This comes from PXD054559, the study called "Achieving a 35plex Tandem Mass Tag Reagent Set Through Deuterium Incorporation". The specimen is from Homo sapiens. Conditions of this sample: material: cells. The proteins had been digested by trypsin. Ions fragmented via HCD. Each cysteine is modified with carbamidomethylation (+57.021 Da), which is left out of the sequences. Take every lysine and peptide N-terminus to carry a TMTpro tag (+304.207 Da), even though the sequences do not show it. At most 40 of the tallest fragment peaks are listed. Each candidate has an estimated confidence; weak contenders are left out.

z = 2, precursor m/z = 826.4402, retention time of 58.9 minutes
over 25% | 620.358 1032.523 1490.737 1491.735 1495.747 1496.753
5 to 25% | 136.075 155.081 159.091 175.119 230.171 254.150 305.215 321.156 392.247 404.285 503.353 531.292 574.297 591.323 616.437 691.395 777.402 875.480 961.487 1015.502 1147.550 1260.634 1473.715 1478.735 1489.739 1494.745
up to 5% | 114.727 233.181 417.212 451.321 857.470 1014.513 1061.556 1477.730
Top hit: SLDAPSWPGVYR
Confidence: 0.99
Other possibilities: none found
Calculated mass: 1650.8690 Da
Explained intensity: 59%
Bonds covered: 7 of 11
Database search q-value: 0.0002
Protein match: Nucleoporin NUP188 (NUP188, Q5SRE5)
Taxon: Homo sapiens
Ions assigned: 136.075: imm Y, 155.081: internal PG, 159.091: imm W, 175.119: y1, 254.150: internal PGV, 305.215: whole tag, 321.156: y2-17, 392.247: b1, 417.212: internal PGVY, 574.297: y5-17, 591.323: y5, 620.358: b3, 691.395: b4, 777.402: y6, 857.470: b6-18, 875.480: b6, 961.487: y8, 1014.513: y9-18, 1015.502: y9-17, 1032.523: y9, 1061.556: b7, 1147.550: y10, 1260.634: y11